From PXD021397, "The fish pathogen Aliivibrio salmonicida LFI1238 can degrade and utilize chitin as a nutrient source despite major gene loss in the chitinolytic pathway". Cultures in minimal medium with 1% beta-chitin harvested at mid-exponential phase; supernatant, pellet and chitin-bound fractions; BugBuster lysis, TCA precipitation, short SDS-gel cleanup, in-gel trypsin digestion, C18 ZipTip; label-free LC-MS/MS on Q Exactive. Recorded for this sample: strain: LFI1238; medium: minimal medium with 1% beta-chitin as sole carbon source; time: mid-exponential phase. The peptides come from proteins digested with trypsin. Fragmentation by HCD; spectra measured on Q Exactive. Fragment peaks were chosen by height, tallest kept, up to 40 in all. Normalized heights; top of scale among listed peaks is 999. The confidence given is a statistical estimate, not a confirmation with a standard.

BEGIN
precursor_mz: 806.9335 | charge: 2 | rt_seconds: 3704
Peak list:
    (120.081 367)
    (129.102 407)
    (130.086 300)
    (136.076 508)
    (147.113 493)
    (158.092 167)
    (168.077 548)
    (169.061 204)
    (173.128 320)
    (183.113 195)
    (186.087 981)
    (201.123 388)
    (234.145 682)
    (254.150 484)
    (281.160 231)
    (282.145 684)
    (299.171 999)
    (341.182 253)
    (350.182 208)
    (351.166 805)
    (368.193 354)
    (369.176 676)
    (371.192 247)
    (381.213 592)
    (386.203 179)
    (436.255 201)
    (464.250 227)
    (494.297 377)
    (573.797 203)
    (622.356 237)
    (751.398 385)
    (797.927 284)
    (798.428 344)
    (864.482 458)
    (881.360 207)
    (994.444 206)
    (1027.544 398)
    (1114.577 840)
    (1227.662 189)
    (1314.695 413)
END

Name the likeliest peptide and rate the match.
QGISLSYLEQLFSK, 0.99

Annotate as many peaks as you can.
b3 (299.17) | b2 (186.09) | y9 (1114.58) | b3-NH3 (282.15) | y2 (234.15) | b4-NH3 (369.18) | y3 (381.21) | b2-H2O (168.08) | imm Y (136.08) | y1 (147.11) | y7 (864.48) | y11 (1314.70) | y1-H2O (129.10) | y8 (1027.54) | int IS (201.12) | y6 (751.40) | y4 (494.30) | imm F (120.08) | b4-H2O (368.19) | p-H2O 2+ M+1 (798.43) | int IS-CO (173.13) | y1-NH3 (130.09) | p-H2O 2+ (797.93) | int LEQ (371.19) | y5 (622.36) | b3-H2O (281.16) | b2-NH3 (169.06) | int IS-H2O (183.11) | y10 (1227.66) | b4 (386.20) | a2 (158.09)